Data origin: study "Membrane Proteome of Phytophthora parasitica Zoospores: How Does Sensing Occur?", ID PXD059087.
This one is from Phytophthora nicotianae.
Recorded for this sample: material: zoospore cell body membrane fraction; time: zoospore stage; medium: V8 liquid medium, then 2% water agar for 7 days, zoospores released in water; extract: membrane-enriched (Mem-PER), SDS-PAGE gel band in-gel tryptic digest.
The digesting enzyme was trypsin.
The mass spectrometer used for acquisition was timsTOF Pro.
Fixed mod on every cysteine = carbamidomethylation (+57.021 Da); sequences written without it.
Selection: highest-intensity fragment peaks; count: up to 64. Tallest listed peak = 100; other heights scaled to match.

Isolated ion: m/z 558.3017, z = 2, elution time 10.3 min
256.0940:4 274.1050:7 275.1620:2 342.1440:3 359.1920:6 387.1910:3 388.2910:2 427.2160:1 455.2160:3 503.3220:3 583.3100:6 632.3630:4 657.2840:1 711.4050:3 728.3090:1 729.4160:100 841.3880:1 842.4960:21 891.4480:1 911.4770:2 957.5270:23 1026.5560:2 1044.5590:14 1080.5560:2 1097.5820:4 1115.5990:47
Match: ASDLPEDIKK
P(correct): 99%
Mods: none
Elemental formula: C48H82N12O18
Precursor error: +1.7 ppm
Share of listed intensity explained: 94%
Bonds covered: 8 of 9
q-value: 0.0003
Observed mass: 1114.589 Da
Order not fixed by the main ion series: none
Ion assignments: 388.2910 is y3; 503.3220 is y4; 632.3630 is y5; 729.4160 is y6; 842.4960 is y7; 957.5270 is y8; 1044.5590 is y9; 274.1050 is b3; 387.1910 is b4; 728.3090 is b7; 841.3880 is b8; 711.4050 is y6-H2O; 1026.5560 is y9-H2O; 256.0940 is b3-H2O; 359.1920 is a4; 1115.5990 is p; 455.2160 is int DLPE; 583.3100 is int PEDIK